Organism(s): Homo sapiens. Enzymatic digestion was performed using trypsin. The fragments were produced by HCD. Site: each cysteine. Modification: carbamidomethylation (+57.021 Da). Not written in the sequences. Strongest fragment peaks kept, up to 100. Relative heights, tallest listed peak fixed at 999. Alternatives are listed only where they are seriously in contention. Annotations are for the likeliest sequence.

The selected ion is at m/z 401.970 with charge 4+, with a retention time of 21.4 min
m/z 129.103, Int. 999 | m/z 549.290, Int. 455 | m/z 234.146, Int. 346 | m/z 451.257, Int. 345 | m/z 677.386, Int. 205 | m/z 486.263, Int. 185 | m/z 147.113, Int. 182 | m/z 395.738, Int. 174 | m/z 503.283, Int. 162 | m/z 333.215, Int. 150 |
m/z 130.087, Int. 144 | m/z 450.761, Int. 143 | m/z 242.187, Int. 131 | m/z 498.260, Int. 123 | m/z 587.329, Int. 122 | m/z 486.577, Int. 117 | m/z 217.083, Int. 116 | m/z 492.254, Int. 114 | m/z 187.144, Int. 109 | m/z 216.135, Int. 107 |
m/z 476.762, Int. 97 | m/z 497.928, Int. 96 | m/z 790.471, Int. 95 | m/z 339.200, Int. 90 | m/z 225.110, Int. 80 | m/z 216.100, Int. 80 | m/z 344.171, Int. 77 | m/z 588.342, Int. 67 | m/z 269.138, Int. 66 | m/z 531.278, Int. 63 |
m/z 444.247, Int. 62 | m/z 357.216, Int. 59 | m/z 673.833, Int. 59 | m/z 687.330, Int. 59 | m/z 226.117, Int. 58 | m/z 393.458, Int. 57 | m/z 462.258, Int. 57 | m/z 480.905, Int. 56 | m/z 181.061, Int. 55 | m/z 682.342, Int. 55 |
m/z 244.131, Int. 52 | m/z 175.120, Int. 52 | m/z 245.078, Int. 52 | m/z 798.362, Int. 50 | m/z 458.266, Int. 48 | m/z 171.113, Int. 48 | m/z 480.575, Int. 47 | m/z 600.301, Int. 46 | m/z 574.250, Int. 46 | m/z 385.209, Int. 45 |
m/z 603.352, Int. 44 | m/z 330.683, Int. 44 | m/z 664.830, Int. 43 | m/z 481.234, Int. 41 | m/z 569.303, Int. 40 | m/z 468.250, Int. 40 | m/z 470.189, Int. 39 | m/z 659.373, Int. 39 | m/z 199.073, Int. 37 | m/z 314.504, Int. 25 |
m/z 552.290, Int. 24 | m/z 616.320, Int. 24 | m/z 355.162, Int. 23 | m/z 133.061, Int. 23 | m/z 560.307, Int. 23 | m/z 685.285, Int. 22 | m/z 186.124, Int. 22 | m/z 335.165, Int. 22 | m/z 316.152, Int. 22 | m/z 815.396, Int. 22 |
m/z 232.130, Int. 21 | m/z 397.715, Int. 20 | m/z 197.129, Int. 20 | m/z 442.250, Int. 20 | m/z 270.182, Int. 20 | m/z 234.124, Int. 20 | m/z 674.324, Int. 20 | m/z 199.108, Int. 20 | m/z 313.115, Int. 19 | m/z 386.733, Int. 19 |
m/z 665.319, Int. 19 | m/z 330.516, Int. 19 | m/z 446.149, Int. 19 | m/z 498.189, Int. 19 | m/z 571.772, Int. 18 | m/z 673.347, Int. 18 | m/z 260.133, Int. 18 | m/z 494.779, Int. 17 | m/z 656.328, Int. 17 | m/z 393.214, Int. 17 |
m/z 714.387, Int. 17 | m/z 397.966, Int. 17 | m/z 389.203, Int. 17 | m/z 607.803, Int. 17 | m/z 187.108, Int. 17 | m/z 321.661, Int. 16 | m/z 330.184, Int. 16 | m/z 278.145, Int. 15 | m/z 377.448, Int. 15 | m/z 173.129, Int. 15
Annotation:
147.113 → y1+ +K
234.146 → y2+ +S
333.215 → y3+ +V
462.258 → y4+ +E
549.290 → y5+ +S
677.386 → y6+ +K
339.200 → y6++
790.471 → y7+ +L
395.738 → y7++
503.283 → y9++ +SQ
560.307 → y10++ +N
682.342 → y12++ +DE
497.928 → y13+++ +K
242.187 → b2+ +LK
357.216 → b3+ +D
486.263 → b4+ +E
600.301 → b5+ +N
687.330 → b6+ +S
344.171 → b6++
815.396 → b7+ +Q
129.103 → y1-H2O+
130.087 → y1-NH3+
216.135 → y2-H2O+
444.247 → y4-H2O+
531.278 → y5-H2O+
659.373 → y6-H2O+
330.683 → y6-NH3++
386.733 → y7-H2O++
450.761 → y8-H2O++
451.257 → y8-NH3++
616.320 → y11-NH3++
673.833 → y12-NH3++
468.250 → b4-H2O+
335.165 → b6-H2O++
798.362 → b7-NH3+
458.266 → a4+
397.715 → precursor-NH3++++
187.108 → int(VS)
199.073 → int(SE-H2O)
216.100 → int(SQ)
217.083 → int(SE)
244.131 → int(KD)
245.078 → int(DE)
316.152 → int(SEV)
397.966 → precursor-NH3++++ 13C
498.260 → y13+++ 13C
Leading candidate: LKDENSQLKSEVSK
Chance of being right: 99%
Mods: none | Explained intensity: 72% | Cleavages seen: 13 of 13 | From protein: Hyaluronan mediated motility receptor (HMMR, O75330) | Protein positions: 644-657 | Taxon: Homo sapiens | Precursor neutral mass: 1603.851 Da